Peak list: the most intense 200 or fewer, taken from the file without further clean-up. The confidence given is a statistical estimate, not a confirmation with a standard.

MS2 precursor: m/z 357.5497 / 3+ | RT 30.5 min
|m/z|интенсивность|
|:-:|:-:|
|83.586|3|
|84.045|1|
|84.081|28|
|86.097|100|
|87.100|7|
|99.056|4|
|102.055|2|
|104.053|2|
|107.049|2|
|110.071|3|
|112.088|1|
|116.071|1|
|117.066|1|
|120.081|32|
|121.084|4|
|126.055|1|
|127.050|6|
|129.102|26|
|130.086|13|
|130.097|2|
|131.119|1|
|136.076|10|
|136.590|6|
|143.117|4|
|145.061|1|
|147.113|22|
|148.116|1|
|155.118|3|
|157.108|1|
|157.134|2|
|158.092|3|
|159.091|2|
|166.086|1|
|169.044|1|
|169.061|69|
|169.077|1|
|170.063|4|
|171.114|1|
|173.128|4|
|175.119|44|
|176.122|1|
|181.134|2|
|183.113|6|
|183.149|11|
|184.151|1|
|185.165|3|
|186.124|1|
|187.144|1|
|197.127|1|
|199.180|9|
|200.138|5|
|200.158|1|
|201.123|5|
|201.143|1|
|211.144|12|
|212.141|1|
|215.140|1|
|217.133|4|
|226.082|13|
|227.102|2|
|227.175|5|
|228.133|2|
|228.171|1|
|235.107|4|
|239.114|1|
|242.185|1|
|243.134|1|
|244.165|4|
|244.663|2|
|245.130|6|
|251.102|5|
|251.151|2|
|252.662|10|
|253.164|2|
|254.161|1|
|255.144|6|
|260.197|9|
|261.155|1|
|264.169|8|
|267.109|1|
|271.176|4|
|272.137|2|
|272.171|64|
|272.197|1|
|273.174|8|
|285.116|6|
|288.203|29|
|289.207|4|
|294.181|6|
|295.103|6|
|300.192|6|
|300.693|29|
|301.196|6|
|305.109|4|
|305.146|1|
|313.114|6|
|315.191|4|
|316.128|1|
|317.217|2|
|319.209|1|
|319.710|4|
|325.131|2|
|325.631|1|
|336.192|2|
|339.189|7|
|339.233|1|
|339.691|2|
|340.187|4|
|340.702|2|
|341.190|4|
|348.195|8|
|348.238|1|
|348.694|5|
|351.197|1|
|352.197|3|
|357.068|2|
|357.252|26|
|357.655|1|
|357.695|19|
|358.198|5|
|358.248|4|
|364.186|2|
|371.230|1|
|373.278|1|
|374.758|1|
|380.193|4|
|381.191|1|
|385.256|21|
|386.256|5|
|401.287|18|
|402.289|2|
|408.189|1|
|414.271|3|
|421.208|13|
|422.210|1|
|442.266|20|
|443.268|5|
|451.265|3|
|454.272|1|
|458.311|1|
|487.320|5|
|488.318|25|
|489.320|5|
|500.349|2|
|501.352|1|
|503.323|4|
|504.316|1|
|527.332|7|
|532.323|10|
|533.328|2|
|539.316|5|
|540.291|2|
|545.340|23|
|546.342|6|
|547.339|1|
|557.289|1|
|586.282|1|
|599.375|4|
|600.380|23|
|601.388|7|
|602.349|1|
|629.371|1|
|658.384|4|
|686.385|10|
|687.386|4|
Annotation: 175.119: y1 +R | 272.171: y2 +P | 136.590: y2++ | 385.256: y3 +I | 532.323: y4 +F | 629.371: y5 +P | 315.191: y5++ | 242.185: b2 +KI | 371.230: b3 +E | 442.266: b4 +A | 539.316: b5 +P | 686.385: b6 +F | 157.108: y1-H2O | 158.092: y1-NH3 | 254.161: y2-H2O | 255.144: y2-NH3 | 261.155: b5-H2O++ | 414.271: a4 | 84.045: imm E-H2O | 84.081: imm K-NH3 | 86.097: imm L/I | 102.055: imm E | 112.088: imm R-NH3 | 120.081: imm F | 87.100: imm L/I 13C | 121.084: imm F 13C | 176.122: y1 13C | 273.174: y2 13C | 386.256: y3 13C | 443.268: b4 13C | 533.328: y4 13C | 687.386: b6 13C
Peptide call: KIEAPFIPR
Confidence: confident, 99%
Formula: C51H83N13O12
Share of listed intensity explained: 36%
Bond coverage: 7 of 8
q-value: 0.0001
Protein match: cAMP-dependent protein kinase (PSYICH_LOCUS2986, A0A9P0G7V8)
Taxon: Psylliodes chrysocephalus
Neutral mass: 1069.627 Da

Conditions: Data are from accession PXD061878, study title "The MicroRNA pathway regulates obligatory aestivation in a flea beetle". Organism of origin: Psylliodes chrysocephalus. Recorded for this sample: material: whole body, adult females (pool of 4). The digest was prepared with trypsin. MS instrument: Q Exactive | fragmentation: HCD.